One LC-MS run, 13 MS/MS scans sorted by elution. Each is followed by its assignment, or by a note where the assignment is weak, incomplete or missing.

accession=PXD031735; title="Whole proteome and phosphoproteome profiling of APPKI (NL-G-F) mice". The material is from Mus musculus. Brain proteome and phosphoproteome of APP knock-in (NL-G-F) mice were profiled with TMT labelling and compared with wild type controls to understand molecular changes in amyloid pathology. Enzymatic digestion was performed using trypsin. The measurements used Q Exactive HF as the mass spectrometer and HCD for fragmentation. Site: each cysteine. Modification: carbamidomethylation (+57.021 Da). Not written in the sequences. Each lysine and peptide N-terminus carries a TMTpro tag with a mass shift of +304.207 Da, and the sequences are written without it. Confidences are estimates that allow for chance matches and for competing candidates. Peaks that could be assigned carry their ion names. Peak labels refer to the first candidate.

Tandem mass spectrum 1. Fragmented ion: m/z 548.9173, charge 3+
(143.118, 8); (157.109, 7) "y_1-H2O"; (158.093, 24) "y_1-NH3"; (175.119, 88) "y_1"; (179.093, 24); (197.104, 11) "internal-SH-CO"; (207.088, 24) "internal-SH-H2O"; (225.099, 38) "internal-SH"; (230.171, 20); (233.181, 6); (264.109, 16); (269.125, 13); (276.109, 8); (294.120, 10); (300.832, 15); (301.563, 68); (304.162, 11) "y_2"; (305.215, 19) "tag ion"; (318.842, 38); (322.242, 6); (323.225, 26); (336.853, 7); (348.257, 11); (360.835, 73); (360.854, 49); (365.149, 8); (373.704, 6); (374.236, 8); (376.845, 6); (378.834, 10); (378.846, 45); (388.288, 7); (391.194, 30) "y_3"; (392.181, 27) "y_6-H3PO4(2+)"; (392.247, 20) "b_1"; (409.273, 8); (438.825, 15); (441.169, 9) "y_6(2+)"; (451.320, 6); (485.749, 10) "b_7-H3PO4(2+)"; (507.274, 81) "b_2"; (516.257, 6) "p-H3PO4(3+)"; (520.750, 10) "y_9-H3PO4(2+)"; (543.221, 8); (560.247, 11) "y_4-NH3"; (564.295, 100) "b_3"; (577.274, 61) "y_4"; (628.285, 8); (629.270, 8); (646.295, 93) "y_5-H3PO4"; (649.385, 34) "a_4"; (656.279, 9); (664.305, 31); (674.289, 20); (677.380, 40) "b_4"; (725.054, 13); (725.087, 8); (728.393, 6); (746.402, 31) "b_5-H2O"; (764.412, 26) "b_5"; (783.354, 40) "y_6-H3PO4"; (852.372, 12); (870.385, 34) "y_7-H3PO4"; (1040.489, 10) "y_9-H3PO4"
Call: SN(deam)GLSHS(ph)WSER
Chance of being right: 90%
Monoisotopic mass: 1643.7266 Da | Cleavages seen: 9 of 10 | Protein match: Disintegrin and metalloproteinase domain-containing protein 22 (Adam22, Q9R1V6) | Order not fixed by the main ion series: H6-S7

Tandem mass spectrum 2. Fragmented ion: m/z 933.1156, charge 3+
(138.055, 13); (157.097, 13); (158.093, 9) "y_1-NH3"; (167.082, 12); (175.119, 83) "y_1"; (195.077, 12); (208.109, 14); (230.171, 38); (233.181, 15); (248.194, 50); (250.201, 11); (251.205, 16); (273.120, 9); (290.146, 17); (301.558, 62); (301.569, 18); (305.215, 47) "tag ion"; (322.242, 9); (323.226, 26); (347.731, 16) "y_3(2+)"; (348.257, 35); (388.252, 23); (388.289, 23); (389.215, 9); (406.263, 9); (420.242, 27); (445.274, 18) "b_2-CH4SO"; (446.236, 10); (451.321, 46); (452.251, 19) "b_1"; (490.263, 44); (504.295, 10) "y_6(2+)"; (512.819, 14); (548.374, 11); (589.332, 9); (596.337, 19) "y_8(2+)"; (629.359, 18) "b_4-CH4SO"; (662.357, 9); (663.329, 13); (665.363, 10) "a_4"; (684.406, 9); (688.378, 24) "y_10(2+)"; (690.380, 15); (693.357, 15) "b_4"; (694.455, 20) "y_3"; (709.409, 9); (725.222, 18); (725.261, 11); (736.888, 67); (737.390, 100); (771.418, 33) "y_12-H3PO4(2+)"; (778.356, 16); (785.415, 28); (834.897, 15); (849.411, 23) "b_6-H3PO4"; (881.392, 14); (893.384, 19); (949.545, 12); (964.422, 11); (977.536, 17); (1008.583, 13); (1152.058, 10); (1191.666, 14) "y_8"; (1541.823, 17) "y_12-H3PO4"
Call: M(ox)GPSSS(ph)PIPS(ph)PSPSPTDSKR at M+1
Chance of being right: 45%
Other candidates: M(ox)GPSS(ph)SPIPS(ph)PSPSPTDSKR at M+1 20%; M(ox)GPSSS(ph)PIPSPS(ph)PSPTDSKR at M+1 5%; something unlisted 30%

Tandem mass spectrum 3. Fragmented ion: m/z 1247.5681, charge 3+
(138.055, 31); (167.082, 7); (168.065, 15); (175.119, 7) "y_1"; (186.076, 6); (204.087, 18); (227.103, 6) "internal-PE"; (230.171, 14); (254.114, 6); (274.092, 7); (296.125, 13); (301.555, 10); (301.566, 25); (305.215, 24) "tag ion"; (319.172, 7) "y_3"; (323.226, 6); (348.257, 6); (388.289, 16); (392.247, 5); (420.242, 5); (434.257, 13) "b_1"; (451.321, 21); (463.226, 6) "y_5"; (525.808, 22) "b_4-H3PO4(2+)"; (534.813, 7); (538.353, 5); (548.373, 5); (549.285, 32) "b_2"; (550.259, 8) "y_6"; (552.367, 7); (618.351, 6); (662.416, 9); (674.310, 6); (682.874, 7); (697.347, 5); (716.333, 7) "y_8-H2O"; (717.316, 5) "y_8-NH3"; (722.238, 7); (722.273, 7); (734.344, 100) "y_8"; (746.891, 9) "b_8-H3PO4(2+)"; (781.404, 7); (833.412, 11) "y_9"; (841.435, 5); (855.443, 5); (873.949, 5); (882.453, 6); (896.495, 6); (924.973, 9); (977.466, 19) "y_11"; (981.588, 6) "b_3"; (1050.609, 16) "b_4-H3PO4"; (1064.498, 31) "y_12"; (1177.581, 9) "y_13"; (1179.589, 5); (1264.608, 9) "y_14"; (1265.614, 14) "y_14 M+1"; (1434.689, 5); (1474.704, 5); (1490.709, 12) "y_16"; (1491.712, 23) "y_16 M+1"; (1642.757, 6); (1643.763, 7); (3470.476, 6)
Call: EDKS(ph)PSEESTTTTS(ph)PESISGSVPSSGSSGR at M+2
Chance of being right: 45%
Other candidates: EDKS(ph)PSEES(ph)TTTTSPESISGSVPSSGSSGR at M+2 10%; EDKS(ph)PSEEST(ph)TTTSPESISGSVPSSGSSGR at M+2 10%; EDKS(ph)PSEESTT(ph)TTSPESISGSVPSSGSSGR at M+2 10%; something unlisted 25%

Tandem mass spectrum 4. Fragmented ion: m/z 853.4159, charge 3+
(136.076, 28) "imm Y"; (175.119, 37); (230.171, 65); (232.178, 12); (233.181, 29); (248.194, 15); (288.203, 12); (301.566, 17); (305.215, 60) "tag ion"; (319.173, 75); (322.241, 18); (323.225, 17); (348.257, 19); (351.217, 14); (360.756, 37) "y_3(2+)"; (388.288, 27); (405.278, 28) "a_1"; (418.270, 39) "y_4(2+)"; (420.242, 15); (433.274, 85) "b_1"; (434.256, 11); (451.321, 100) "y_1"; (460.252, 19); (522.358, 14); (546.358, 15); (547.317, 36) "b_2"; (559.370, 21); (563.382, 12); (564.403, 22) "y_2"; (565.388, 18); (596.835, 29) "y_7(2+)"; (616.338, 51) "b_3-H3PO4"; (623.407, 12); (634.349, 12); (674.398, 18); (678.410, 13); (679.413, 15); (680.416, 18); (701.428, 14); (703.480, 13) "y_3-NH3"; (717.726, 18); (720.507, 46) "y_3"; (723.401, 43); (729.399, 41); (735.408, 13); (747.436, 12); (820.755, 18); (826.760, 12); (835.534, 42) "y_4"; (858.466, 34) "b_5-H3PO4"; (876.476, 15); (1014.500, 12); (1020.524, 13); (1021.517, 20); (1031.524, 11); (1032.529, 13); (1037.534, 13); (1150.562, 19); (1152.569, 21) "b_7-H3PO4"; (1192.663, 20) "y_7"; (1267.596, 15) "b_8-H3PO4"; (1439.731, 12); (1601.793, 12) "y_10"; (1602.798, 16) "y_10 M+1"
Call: QNS(ph)LEYMDQNDDRLK at M+1
Chance of being right: 65%
Other candidates: QNSLEY(ph)MDQNDDRLK at M+1 30%
Protein match: Hepatic and glial cell adhesion molecule (Hepacam, Q640R3)

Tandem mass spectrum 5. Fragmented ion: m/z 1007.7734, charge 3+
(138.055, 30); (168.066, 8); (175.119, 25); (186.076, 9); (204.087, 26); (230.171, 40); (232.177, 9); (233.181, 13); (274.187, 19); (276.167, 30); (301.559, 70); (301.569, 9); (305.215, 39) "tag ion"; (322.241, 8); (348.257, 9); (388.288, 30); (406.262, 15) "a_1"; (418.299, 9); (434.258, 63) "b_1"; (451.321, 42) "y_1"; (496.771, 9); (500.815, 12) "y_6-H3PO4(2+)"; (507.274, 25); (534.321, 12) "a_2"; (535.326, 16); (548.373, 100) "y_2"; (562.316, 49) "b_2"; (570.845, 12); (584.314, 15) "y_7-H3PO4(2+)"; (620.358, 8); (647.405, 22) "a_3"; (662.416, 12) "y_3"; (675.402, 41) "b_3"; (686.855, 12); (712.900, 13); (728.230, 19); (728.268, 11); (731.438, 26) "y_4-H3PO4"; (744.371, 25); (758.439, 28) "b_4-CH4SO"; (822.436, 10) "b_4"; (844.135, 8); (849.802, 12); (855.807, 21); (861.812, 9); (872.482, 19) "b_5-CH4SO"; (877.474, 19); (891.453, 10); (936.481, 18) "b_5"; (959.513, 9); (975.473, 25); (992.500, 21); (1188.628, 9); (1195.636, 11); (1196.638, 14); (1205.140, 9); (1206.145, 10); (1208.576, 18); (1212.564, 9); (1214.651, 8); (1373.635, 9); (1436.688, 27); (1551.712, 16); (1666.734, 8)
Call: EQLM(ox)NS(ph)S(ph)LGSGTAS(ph)LRS(ph)NPK
Chance of being right: 25%
Other candidates: EQLM(ox)NSS(ph)LGS(ph)GTAS(ph)LRS(ph)NPK 20%; EQLM(ox)NS(ph)SLGS(ph)GTAS(ph)LRS(ph)NPK 20%; EQLM(ox)NS(ph)SLGSGT(ph)AS(ph)LRS(ph)NPK 10%; something unlisted 25%

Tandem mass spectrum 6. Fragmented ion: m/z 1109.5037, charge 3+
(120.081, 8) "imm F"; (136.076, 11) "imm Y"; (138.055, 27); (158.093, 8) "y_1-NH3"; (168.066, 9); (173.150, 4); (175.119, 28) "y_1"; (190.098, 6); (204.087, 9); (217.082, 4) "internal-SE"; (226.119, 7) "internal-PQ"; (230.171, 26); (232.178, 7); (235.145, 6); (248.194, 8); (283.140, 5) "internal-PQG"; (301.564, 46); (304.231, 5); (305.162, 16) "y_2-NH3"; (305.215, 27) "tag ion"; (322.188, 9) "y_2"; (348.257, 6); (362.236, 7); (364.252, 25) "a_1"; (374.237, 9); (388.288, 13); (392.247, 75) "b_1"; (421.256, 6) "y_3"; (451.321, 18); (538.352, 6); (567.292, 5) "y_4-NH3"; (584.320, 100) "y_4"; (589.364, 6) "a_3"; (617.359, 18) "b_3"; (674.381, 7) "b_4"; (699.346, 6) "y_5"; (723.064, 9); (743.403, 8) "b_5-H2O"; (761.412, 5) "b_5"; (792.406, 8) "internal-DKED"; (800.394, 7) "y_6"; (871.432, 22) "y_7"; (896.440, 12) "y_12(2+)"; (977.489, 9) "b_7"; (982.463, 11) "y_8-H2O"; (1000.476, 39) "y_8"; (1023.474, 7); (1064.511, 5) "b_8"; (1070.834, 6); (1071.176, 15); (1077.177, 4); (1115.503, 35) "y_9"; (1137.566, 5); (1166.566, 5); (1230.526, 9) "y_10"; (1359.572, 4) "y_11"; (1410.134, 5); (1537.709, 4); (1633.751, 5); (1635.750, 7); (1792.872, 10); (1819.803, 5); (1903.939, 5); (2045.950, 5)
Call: SPQGSSESTS(ph)SDKEDDEATDYVFR at M+1
Chance of being right: 30%
Other candidates: SPQGSSESTSS(ph)DKEDDEATDYVFR at M+1 30%; SPQGSSEST(ph)SSDKEDDEATDYVFR at M+1 25%; SPQGSSES(ph)TSSDKEDDEATDYVFR at M+1 10%
Protein match: Small G protein signaling modulator 1 (Sgsm1, Q8BPQ7)

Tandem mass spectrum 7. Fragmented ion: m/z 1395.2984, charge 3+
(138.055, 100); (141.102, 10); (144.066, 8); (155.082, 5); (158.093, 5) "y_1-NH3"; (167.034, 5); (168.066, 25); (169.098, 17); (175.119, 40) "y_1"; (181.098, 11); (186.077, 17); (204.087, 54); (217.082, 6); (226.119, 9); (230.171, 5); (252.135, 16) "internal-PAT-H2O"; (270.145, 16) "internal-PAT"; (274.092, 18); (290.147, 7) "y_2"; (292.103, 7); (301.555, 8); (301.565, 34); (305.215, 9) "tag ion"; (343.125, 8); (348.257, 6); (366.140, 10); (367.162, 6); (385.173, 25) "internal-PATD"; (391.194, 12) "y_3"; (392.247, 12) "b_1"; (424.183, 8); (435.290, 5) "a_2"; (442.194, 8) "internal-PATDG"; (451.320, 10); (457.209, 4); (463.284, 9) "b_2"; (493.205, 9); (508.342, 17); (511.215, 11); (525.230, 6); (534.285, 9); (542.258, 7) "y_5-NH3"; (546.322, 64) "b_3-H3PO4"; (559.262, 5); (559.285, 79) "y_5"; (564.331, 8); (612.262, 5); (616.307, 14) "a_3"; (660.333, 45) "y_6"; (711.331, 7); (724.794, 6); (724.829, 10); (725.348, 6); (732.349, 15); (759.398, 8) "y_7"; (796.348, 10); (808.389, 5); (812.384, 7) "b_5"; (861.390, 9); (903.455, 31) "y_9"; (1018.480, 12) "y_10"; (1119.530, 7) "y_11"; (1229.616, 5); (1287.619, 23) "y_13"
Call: SAT(ph)PATDGSAT(ph)PATDGSVTPATDGSITPATDGSVTPATDR at M+2
Chance of being right: 25%
Other candidates: SAT(ph)PATDGSATPATDGSVTPATDGSIT(ph)PATDGSVTPATDR at M+2 15%; SAT(ph)PATDGSATPATDGSVT(ph)PATDGSITPATDGSVTPATDR at M+2 10%; SAT(ph)PAT(ph)DGSATPATDGSVTPATDGSITPATDGSVTPATDR at M+2 5%; something unlisted 45%

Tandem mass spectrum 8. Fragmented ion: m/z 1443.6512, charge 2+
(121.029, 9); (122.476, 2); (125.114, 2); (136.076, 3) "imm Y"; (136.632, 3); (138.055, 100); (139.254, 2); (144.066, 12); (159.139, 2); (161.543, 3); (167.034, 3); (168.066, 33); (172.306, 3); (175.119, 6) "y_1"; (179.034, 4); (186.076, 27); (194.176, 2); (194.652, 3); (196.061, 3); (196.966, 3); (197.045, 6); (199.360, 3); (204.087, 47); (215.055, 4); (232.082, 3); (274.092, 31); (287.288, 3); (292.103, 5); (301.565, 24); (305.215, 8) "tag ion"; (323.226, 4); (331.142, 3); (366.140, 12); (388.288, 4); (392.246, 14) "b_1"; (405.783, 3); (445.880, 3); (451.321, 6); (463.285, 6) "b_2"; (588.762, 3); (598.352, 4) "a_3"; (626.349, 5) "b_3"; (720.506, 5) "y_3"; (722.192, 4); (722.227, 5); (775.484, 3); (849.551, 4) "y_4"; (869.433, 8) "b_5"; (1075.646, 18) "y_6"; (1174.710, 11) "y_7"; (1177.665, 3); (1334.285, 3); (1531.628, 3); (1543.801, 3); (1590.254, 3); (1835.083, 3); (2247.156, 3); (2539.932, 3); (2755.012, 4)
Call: SAYQDY(ph)DS(ph)DSDVPEELKR at M+1
Chance of being right: 50%
Other candidates: SAYQDY(ph)DSDS(ph)DVPEELKR at M+1 25%; SAYQDYDS(ph)DS(ph)DVPEELKR at M+1 15%
Protein match: Syndetin (Vps50, Q8CI71)

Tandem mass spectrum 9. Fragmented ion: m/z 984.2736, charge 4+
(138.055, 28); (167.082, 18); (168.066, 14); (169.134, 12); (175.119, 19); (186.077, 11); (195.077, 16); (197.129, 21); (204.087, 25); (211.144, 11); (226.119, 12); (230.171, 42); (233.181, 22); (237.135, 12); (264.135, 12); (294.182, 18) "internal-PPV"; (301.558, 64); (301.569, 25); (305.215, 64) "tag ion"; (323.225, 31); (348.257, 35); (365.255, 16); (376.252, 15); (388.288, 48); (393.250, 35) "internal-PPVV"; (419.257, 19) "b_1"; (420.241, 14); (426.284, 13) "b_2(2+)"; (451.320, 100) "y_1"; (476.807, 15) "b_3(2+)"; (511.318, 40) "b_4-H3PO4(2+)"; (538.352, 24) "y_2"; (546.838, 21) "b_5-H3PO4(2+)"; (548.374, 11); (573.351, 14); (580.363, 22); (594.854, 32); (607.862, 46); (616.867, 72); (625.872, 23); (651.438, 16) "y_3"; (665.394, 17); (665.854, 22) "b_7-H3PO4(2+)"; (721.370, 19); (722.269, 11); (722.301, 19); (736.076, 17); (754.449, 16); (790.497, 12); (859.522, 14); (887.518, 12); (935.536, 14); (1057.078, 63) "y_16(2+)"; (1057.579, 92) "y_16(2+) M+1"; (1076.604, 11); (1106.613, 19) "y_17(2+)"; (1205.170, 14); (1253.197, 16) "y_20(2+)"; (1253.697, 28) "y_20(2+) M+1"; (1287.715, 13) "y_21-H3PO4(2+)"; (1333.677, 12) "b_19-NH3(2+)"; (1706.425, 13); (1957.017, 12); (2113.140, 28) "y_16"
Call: NKTS(ph)AAS(ph)PPVVPSAEQPRPIVEEELSK at M+1
Chance of being right: 95%
Monoisotopic mass: 3932.0519 Da | Cleavages seen: 9 of 26 | Protein match: Protein phosphatase inhibitor 2 (Ppp1r2, Q9DCL8) | Order not fixed by the main ion series: S4-S7, P8-V10, P12-E24

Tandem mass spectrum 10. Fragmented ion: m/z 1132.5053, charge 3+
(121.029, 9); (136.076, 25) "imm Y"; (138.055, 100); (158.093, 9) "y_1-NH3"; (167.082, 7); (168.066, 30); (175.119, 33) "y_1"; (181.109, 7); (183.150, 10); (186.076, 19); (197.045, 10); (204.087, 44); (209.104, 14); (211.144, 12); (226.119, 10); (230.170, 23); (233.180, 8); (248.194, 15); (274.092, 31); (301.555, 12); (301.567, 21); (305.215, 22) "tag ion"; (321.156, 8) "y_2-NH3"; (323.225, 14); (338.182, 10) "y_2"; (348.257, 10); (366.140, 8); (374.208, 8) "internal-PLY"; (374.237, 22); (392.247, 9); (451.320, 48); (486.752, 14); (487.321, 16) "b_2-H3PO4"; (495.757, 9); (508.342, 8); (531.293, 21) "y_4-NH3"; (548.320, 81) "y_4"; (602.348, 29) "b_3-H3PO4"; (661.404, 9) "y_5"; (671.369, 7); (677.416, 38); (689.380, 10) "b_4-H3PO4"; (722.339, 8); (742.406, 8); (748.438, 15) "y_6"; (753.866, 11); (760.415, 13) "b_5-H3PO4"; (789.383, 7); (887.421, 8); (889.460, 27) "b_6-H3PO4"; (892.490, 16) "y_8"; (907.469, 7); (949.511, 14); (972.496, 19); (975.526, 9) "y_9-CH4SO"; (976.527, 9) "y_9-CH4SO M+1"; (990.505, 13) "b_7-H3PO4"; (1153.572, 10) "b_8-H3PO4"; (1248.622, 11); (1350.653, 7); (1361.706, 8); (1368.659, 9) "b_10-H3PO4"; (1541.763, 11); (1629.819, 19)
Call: S(ph)LDSAETYSQHAQSLDGT(ph)M(ox)GSSIPLYR at M+1
Chance of being right: 35%
Other candidates: S(ph)LDSAETYSQHAQS(ph)LDGTM(ox)GSSIPLYR at M+1 35%; SLDS(ph)AETYSQHAQS(ph)LDGTM(ox)GSSIPLYR at M+1 10%; SLDS(ph)AETYSQHAQSLDGT(ph)M(ox)GSSIPLYR at M+1 5%; something unlisted 15%

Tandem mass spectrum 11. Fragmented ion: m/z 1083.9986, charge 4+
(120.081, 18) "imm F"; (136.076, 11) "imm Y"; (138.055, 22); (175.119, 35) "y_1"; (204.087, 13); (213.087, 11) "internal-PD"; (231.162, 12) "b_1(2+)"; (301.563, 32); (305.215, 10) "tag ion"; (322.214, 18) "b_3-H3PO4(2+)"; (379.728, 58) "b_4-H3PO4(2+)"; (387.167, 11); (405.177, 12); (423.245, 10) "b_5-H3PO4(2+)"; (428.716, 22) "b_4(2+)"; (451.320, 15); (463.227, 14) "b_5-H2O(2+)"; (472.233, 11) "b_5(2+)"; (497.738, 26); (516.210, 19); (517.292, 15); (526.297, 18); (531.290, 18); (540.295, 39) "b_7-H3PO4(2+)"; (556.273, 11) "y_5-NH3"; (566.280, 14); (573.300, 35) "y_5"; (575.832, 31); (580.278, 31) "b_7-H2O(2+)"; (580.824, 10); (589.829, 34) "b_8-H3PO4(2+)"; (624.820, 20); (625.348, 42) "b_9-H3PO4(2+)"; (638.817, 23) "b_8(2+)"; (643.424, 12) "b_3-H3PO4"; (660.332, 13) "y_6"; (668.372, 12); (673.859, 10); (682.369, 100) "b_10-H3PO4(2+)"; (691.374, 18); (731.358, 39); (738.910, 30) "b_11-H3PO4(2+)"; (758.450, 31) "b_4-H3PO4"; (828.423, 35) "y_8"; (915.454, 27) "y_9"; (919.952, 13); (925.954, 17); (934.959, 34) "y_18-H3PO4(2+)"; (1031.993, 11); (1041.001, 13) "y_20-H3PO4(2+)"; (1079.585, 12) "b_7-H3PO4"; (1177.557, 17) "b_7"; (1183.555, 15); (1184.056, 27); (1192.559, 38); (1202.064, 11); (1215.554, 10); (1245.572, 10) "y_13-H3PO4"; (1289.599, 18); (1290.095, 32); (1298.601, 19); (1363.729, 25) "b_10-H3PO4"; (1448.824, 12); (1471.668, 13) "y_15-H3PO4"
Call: RLS(ph)DSSFVANLPNGYM(ox)PDLQRPESSSS(ph)SPASPATER at M+2
Chance of being right: 35%
Other candidates: RLS(ph)DSSFVANLPNGYM(ox)PDLQRPESSS(ph)SSPASPATER at M+2 20%; RLS(ph)DSSFVANLPNGYM(ox)PDLQRPESS(ph)SSSPASPATER at M+2 15%; RLS(ph)DSSFVANLPNGYM(ox)PDLQRPES(ph)SSSSPASPATER at M+2 15%
Protein match: Synapsin-3 (Syn3, Q8JZP2)

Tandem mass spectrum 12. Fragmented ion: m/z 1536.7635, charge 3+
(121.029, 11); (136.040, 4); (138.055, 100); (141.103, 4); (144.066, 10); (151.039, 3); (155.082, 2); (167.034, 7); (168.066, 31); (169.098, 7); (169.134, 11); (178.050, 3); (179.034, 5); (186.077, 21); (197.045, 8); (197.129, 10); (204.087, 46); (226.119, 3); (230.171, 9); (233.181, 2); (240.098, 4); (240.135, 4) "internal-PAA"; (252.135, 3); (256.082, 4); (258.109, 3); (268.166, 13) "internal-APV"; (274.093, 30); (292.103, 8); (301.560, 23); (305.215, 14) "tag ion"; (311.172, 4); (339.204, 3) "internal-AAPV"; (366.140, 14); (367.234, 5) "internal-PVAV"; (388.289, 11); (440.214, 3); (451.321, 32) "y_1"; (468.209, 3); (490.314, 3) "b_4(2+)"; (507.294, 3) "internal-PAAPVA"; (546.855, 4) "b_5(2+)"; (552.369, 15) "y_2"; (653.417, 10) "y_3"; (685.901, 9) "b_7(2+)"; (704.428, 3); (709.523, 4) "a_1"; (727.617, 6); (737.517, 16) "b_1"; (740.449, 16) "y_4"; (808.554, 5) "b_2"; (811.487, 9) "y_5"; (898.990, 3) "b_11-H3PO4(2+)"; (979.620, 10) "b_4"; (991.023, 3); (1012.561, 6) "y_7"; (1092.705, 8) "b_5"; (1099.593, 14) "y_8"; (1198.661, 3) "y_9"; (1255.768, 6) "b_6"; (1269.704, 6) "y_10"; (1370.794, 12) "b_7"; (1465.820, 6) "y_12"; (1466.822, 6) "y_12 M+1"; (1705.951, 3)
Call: KAGNLYDIS(ph)EDNS(ph)LQELDQPAAPVAVSSNASTTK at M+2
Chance of being right: 35%
Other candidates: KAGNLYDIS(ph)EDN(deam)S(ph)LQELDQPAAPVAVSSNASTTK at M+1 35%; KAGNLYDIS(ph)EDNS(ph)LQELDQ(deam)PAAPVAVSSNASTTK at M+1 10%; KAGNLYDIS(ph)EDNS(ph)LQ(deam)ELDQPAAPVAVSSNASTTK at M+1 10%
Protein match: Glutamate receptor ionotropic, NMDA 2B (Grin2b, Q01097)

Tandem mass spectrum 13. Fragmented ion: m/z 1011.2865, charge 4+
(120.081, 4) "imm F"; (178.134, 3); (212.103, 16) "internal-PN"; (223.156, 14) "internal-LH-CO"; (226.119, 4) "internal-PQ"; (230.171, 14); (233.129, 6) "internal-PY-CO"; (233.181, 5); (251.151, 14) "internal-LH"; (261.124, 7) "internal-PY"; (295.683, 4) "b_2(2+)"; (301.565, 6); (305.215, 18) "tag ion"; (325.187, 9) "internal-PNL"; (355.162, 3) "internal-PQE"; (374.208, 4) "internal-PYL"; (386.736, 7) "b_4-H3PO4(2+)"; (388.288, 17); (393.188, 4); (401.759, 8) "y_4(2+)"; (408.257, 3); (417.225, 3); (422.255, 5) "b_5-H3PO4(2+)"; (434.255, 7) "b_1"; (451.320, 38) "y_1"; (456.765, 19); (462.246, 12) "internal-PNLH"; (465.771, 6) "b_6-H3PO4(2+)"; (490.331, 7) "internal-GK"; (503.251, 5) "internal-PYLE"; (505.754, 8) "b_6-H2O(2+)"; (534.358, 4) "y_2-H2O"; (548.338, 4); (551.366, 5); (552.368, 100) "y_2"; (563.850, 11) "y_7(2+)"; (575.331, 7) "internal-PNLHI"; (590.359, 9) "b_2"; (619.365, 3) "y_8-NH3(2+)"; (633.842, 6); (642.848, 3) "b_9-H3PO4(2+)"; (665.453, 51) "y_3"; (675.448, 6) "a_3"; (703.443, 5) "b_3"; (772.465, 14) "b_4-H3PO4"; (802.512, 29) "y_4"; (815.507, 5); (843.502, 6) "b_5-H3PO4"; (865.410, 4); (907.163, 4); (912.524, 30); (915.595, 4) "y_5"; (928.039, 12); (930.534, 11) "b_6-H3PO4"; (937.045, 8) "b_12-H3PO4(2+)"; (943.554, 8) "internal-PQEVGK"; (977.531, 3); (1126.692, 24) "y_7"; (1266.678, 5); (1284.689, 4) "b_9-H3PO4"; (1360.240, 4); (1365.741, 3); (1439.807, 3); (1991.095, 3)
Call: ERLS(ph)ASPQEVGKPYLES(ph)FQPNLHITK at M+1
Chance of being right: 65%
Other candidates: ERLS(ph)ASPQEVGKPY(ph)LESFQPNLHITK at M+1 35%
Protein match: Reticulon-4 (Rtn4, Q99P72)